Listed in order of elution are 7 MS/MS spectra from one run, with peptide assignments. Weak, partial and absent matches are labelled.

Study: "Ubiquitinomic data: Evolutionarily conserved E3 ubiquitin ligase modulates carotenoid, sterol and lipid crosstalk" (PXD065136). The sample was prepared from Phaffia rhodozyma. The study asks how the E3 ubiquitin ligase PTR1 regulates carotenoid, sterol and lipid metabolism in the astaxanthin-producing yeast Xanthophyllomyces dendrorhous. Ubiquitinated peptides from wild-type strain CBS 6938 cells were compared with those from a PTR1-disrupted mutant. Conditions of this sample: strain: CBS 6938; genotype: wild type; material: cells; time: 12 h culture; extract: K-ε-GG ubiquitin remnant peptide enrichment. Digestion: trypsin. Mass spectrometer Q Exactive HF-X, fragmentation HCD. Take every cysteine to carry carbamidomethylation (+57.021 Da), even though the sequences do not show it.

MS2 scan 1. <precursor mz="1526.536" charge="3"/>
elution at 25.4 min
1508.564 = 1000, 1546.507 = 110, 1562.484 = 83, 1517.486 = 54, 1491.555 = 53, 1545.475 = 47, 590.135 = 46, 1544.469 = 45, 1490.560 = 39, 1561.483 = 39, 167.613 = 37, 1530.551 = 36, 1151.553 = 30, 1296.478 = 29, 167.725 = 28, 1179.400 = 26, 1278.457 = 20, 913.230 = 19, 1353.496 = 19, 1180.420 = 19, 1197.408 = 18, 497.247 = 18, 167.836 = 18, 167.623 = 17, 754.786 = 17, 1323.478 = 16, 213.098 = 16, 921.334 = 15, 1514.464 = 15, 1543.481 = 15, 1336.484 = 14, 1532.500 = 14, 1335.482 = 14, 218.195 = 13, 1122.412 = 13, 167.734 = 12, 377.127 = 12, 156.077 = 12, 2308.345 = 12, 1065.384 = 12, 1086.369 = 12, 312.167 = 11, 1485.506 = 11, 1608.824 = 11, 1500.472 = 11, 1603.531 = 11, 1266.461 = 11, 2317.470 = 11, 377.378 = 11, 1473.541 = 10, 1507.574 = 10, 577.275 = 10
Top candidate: no confident match

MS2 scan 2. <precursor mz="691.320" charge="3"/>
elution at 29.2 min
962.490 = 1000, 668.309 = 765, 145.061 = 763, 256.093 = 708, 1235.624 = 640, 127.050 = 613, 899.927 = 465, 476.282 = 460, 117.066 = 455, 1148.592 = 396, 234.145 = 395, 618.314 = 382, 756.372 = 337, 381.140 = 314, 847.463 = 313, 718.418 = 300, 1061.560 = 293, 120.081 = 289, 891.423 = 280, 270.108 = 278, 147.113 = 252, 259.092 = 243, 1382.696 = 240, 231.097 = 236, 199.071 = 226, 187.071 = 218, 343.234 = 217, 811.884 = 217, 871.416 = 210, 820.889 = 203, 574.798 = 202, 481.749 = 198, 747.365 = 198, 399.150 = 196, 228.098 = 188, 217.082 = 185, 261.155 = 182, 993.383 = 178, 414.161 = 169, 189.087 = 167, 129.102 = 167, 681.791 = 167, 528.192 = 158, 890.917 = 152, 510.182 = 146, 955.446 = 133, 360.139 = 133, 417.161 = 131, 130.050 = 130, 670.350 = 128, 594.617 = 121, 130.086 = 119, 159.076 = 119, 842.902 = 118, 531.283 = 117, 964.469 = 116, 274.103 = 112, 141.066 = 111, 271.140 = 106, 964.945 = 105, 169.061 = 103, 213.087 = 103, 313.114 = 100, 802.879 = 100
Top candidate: unassigned

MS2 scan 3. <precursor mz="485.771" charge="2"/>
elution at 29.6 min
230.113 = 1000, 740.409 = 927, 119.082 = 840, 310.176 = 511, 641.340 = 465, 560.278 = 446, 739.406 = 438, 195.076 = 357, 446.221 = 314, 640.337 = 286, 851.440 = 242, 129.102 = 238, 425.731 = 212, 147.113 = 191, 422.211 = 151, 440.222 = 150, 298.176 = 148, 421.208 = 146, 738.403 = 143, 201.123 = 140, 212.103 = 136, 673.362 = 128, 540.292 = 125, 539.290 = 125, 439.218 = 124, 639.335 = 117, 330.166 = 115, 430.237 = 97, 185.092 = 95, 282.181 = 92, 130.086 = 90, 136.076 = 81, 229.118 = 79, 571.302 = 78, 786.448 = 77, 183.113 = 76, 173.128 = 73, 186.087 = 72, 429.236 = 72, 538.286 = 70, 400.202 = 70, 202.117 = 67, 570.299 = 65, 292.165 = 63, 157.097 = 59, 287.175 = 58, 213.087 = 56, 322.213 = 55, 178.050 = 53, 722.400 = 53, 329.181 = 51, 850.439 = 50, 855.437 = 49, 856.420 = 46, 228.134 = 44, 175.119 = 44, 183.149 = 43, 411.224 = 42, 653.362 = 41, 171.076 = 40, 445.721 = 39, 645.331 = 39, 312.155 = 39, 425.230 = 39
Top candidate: SPILPNSSR 0.60
Peak labels:
560.278 → y5
298.176 → b3
673.362 → y6
185.092 → b2
786.448 → y7
157.097 → a2
175.119 → y1

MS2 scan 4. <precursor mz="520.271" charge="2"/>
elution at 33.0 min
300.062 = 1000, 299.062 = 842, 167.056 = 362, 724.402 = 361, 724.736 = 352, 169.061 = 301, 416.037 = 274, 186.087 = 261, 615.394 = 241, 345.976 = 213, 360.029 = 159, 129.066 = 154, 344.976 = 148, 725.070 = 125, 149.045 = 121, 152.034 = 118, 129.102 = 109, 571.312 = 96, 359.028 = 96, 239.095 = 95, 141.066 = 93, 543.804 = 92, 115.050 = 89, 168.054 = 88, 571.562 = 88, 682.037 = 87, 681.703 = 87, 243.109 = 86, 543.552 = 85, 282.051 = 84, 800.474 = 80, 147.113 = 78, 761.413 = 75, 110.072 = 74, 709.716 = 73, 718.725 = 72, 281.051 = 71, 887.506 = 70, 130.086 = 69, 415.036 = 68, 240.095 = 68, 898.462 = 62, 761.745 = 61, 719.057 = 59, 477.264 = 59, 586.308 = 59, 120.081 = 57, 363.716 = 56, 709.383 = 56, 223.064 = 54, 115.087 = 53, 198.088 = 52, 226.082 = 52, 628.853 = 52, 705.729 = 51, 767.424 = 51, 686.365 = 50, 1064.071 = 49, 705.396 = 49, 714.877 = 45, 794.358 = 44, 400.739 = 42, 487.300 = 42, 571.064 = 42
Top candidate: unassigned

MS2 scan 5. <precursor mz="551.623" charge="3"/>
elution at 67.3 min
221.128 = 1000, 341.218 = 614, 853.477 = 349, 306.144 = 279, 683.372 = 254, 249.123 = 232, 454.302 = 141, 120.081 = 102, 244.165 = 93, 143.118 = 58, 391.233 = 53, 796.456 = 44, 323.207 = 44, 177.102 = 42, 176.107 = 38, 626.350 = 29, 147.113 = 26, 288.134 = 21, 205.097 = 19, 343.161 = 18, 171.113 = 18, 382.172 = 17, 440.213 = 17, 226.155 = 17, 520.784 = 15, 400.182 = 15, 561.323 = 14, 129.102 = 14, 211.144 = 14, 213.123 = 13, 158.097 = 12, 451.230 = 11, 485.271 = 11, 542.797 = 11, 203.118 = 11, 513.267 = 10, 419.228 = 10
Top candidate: IDHVGELNDVVDVTK 0.60
Peak labels:
147.113 → y1
561.323 → y5
129.102 → y1-H2O
Further peaks fit a co-eluting peptide: TFGIGGDLPPK (2+, m/z 551.30): y2 244.165, b2 249.123, b3 306.144, y3 341.218, b4 419.228, y4 454.302, y6 626.350, y7 683.372, y8 796.456, y9 853.477

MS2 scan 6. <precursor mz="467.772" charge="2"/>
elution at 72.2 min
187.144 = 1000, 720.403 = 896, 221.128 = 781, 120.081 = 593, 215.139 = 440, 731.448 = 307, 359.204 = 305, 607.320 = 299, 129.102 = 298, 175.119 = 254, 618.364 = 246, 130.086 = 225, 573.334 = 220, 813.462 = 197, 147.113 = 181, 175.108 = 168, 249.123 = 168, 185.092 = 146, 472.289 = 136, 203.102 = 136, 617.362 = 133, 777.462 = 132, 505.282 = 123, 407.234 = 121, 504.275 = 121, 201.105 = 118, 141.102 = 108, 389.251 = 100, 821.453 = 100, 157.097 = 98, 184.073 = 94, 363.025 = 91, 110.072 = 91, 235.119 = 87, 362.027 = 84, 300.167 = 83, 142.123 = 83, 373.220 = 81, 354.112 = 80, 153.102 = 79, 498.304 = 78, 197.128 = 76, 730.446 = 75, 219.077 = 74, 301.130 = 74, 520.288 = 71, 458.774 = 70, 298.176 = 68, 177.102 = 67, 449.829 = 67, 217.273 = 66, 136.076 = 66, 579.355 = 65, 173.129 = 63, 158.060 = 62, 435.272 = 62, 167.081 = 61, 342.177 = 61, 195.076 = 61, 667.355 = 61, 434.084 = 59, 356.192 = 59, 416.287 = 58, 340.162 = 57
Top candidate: TLLSFPTR 0.85
Modifications: none; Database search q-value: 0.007
Peak labels:
187.144 → a2
720.403 → y6
120.081 → imm F
215.139 → b2
607.320 → y5
175.119 → y1
373.220 → y3
197.128 → b2-H2O
520.288 → y4
356.192 → y3-NH3

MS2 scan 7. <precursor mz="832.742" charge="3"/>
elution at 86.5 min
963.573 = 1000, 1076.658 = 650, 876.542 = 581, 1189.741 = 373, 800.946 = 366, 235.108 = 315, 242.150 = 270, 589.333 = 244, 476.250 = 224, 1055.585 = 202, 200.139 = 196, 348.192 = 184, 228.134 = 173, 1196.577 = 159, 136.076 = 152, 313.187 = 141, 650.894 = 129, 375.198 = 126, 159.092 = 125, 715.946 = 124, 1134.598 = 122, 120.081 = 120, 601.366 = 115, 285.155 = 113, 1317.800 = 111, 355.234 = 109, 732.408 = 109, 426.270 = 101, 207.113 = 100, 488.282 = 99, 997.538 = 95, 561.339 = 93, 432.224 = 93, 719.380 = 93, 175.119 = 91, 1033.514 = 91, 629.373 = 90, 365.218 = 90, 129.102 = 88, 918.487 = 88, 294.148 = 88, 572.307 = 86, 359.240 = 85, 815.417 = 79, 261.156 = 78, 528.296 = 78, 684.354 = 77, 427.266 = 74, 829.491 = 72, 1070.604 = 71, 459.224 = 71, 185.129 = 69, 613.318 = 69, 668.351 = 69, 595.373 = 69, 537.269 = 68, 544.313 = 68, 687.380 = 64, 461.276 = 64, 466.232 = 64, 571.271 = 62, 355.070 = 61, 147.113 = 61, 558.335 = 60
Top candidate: ALK[+114.0429]STGEVEDGVYDWMLLNGGK 0.90
Modifications: a diglycine remnant of ubiquitin on K3; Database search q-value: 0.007
Peak labels:
1196.577 → y10
136.076 → imm Y
375.198 → y4
159.092 → imm W
601.366 → y6
732.408 → y7
488.282 → y5
1033.514 → y9
129.102 → y1-H2O
918.487 → y8
261.156 → y3
427.266 → b3
185.129 → b2
147.113 → y1